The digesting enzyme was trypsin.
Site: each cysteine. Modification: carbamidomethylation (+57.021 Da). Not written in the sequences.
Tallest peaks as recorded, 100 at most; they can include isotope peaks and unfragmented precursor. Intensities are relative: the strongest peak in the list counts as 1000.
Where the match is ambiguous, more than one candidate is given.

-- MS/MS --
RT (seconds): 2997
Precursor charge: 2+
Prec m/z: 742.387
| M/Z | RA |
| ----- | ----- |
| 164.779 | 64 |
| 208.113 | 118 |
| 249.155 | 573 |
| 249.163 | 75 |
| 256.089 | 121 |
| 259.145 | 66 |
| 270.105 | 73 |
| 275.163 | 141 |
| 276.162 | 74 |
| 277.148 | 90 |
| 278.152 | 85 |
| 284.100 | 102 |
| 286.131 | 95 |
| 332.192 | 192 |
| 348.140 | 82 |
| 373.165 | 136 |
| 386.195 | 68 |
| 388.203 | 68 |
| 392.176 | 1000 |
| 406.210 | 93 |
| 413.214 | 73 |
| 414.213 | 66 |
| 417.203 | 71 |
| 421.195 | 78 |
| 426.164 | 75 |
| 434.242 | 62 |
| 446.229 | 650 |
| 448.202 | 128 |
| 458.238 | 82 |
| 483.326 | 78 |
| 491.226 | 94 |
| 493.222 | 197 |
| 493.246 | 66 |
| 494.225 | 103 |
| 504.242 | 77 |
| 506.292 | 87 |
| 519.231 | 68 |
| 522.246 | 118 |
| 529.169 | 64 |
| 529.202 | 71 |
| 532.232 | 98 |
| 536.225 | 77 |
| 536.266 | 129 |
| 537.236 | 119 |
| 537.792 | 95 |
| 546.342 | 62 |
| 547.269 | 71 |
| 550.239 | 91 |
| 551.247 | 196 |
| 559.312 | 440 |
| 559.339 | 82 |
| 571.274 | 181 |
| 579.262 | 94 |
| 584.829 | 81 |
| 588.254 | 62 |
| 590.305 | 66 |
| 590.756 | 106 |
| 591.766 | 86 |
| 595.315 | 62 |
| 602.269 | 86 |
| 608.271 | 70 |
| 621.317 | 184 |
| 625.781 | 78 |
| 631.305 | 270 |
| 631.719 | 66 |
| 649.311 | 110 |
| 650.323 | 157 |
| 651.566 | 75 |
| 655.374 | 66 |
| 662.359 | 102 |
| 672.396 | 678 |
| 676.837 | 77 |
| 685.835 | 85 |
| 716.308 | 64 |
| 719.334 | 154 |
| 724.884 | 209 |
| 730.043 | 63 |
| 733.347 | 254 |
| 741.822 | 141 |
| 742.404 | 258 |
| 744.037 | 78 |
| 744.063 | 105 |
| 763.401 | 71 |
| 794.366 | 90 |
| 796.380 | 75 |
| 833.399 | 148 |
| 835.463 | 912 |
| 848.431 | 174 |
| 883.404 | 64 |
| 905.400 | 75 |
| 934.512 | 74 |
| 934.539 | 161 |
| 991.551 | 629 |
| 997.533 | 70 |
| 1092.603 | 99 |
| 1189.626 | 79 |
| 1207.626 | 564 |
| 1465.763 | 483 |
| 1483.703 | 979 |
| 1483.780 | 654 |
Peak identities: 332.19 is y3 +GQK | 446.23 is y4 +N | 559.31 is y5 +L | 672.40 is y6 +L | 835.46 is y7 +Y | 934.54 is y8 +V | 991.55 is y9 +G | 1092.60 is y10 +T | 1207.63 is y11 +D | 685.84 is y12^2+ +Y | 277.15 is b2 +LY | 392.18 is b3 +D | 493.22 is b4 +T | 550.24 is b5 +G | 649.31 is b6 +V | 655.37 is y6-NH3 | 537.79 is y10-H2O^2+ | 1189.63 is y11-H2O | 595.32 is y11-H2O^2+ | 676.84 is y12-H2O^2+ | 259.15 is b2-H2O | 532.23 is b5-H2O | 631.31 is b6-H2O | 794.37 is b7-H2O | 249.16 is a2 | 621.32 is a6 | 413.21 is internal-LNGQ | 494.23 is b4 M+1
Proposed peptides:
  LYDTGVYLLNGQK	0.99
Mods: none; Elemental formula: C68H106N16O21; Explained intensity: 43%; Observed mass: 1482.759 Da; Residues whose order the peaks leave open: G11-K13